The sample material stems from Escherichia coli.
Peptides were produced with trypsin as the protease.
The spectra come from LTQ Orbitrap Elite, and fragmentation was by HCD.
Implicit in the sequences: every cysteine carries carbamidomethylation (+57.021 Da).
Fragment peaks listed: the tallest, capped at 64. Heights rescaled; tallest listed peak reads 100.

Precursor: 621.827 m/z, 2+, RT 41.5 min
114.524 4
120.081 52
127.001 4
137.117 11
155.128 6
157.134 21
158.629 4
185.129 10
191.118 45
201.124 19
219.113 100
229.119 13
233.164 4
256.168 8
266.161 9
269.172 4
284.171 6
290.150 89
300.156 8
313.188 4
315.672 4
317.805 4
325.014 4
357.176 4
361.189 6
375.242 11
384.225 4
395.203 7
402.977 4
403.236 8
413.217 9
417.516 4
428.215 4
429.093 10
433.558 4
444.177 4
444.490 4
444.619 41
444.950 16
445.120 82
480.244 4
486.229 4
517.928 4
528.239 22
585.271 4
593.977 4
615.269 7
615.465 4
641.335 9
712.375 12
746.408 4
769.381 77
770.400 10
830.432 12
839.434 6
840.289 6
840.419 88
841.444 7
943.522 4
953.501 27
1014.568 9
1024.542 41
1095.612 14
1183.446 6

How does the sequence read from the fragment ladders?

Precursor (2+) at m/z 621.827: neutral mass 1241.639 Da.

y ladder as read from the C-terminus, with water plus a proton (19.018) as the base:
y1 155.128: +136.110 = K(+8.01)
y2 284.171: +129.043 = E
y3 413.217: +129.046 = E
y4 528.239: +115.022 = D
y5 641.335: +113.096 = L/I
y(n) 769.381: +128.046 = perhaps Q, or A + G (order unknown)
y(n) 840.419: +71.038 = A
y(n) 953.501: +113.082 = L/I
y(n) 1024.542: +71.041 = A
What remains between the final y ion and the whole peptide (MH+)? 218.10 = perhaps A + F (order unknown)

b ladder (N-terminus first), start = proton (1.007):
b2 219.113: +218.106 = perhaps A + F (order unknown)
b3 290.150: +71.037 = A
b4 403.236: +113.086 = L/I
b(n) 830.432: +427.196 = a stretch that the mass alone does not identify
MH+ less water exceeds the last b ion by 394.20, corresponding to a stretch that the mass alone does not identify

That gives [gap 218.106]ALA[gap 128.046]LDEEK[Label:13C(6)15N(2)]; these steps do not settle the rest. Mass does not tell L from I, so L stands for either.

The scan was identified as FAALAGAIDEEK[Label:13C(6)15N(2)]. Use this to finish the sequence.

FA weighs 218.106, for the gap of 218.106.
GA weighs 128.059, for the gap of 128.046.
Its calculated mass is 1241.638 Da, and the precursor gives 1241.639.

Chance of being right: 0.99
Fragment matches: [(219.113, "b2+"), (290.150, "b3+"), (840.419, "y8+"), (769.381, "y7+"), (120.081, "Imm-F"), (191.118, "a2+"), (1024.542, "y10+"), (953.501, "y9+"), (528.239, "y4+"), (157.134, "AL-CO internal"), (201.124, "ID-CO internal"), (229.119, "ID internal"), (830.432, "b9+"), (375.242, "a4+"), (137.117, "y1-H2O+"), (185.129, "AL internal"), (641.335, "y5+"), (413.217, "y3+"), (266.161, "y2-H2O+"), (256.168, "AAL internal"), (300.156, "AID internal"), (403.236, "b4+"), (395.203, "y3-H2O+"), (155.128, "y1+"), (284.171, "y2+"), (313.188, "ALAG internal"), (357.176, "GAID internal")]